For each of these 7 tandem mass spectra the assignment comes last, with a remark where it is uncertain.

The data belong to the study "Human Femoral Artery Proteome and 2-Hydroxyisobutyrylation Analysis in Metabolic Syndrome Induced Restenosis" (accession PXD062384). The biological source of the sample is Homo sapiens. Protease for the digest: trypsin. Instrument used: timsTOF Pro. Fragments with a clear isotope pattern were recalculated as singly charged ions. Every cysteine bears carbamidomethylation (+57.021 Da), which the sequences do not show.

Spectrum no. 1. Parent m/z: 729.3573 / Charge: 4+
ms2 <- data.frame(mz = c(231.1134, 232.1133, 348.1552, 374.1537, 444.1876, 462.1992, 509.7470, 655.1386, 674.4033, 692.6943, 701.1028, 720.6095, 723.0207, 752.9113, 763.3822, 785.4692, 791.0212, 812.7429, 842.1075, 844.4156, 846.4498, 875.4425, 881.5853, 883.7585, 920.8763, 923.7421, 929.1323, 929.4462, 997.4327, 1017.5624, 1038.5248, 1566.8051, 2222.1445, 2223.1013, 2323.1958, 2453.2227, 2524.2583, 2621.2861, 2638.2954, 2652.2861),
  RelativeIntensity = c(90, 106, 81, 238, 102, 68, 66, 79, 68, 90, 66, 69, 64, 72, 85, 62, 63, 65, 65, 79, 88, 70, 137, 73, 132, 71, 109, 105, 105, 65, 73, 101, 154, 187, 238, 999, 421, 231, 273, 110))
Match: EFNAETFTFHADICTLSEKERQIK (prob. 90%)
Precursor mass error: +1.2 ppm
Explained intensity: 51%
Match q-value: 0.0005
Organism: Homo sapiens
Measured neutral mass: 2913.400 Da
What each peak is:
444.1876: b4-H2O
462.1992: b4
692.6943: y17³⁺
752.9113: y12²⁺
791.0212: b20³⁺
929.1323: y23³⁺
1017.5624: y8
1038.5248: y17²⁺
2223.1013: y18
2453.2227: y20
2524.2583: y21
2621.2861: y22-NH3
2638.2954: y22

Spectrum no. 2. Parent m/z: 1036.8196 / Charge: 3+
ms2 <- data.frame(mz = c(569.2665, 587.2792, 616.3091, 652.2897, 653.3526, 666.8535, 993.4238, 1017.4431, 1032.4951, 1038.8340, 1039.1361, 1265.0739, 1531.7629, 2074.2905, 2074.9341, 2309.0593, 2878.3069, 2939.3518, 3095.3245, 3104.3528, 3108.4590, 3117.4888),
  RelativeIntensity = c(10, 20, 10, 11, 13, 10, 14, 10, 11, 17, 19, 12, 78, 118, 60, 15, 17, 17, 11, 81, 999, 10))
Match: IGFGPDPTFSSCVPDPPVISEEKGPCYR (prob. 60%)
Measured neutral mass: 3107.437 Da
What each peak is:
569.2665: b6-H2O
587.2792: b6
652.2897: y5
1531.7629: y13
3108.4590: parent

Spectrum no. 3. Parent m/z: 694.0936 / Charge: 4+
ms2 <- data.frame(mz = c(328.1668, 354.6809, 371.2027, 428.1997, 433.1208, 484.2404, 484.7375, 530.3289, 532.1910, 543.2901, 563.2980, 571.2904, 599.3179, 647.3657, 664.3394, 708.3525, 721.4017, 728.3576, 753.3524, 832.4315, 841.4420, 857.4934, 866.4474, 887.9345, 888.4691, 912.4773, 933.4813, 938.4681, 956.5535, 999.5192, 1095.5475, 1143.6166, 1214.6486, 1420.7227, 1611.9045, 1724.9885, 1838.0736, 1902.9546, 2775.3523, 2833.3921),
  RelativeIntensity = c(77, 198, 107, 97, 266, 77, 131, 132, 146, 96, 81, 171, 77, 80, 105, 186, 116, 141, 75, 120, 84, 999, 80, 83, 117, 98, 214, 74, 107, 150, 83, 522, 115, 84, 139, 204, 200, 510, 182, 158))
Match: KMDPVHYPSLADKYESALEDLHSK (prob. 90%)
Precursor mass error: +0.9 ppm
Explained intensity: 30%
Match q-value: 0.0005
Organism: Homo sapiens
Measured neutral mass: 2772.345 Da
What each peak is:
354.6809: b6²⁺
371.2027: y3
484.2404: internal-PSLAD
484.7375: b8²⁺
571.2904: b5
599.3179: y5
708.3525: b6
728.3576: y6
841.4420: y7
887.9345: b15²⁺
912.4773: y8
999.5192: y9
1902.9546: y17

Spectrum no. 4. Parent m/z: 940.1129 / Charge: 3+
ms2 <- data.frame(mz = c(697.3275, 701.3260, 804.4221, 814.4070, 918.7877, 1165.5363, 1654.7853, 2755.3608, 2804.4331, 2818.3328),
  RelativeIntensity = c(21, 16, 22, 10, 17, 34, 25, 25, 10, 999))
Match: DVCKNYAEAKDVFLGM(+15.99)FLYEYAR (prob. 60%)
Measured neutral mass: 2817.317 Da
What each peak is:
697.3275: b12²⁺
701.3260: y5
814.4070: y6
1165.5363: y9
2818.3328: parent

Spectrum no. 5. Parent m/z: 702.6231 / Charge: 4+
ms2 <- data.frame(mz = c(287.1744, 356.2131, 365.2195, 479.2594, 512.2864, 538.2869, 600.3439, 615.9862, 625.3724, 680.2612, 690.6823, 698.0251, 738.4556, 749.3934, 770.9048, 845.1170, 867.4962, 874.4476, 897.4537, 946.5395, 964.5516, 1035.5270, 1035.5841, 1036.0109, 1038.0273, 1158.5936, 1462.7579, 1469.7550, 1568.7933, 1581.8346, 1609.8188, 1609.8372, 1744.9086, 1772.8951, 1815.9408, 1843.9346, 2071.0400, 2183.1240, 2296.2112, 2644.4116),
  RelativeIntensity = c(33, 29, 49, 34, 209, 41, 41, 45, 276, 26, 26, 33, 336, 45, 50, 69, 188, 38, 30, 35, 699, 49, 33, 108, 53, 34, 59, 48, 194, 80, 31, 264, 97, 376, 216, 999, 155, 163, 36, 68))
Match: YLYEIARRHPYFYAPELLFFAK (prob. 90%)
Precursor mass error: -0.1 ppm
Explained intensity: 75%
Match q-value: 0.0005
Organism: Homo sapiens
Measured neutral mass: 2806.463 Da
What each peak is:
365.2195: y3
512.2864: y4
600.3439: internal-PELLF
625.3724: y5
690.6823: b16³⁺
738.4556: y6
867.4962: y7
946.5395: y8-H2O
964.5516: y8
1035.5270: b16²⁺
1035.5841: y9
1462.7579: b11
1581.8346: a12
1609.8188: b12
1744.9086: a13
1772.8951: b13
1815.9408: a14
1843.9346: b14
2183.1240: b17
2296.2112: b18
2644.4116: y21

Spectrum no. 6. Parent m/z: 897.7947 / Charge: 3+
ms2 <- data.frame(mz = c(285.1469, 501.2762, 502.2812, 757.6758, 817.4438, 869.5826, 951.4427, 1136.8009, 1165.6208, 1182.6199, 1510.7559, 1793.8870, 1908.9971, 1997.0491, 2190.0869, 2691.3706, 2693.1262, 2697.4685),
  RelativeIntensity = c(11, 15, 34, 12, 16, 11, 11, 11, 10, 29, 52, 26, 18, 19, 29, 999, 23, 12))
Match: GDVAFVKHQTVPQNTGGKNPDPWAK (prob. 60%)
Measured neutral mass: 2690.362 Da
What each peak is:
501.2762: y4
1165.6208: b11-NH3
1182.6199: b11
2691.3706: parent

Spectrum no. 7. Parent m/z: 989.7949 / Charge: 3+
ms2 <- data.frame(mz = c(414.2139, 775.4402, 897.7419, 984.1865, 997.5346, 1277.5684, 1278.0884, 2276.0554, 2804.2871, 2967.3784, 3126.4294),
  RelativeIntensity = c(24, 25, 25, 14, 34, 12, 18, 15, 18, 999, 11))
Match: YLHYDEETSHQLLCDKCPPGTYLK (prob. 60%)
Measured neutral mass: 2966.363 Da
What each peak is:
414.2139: b3
775.4402: y7
897.7419: y22³⁺
1277.5684: y21²⁺
2276.0554: y19
2804.2871: y23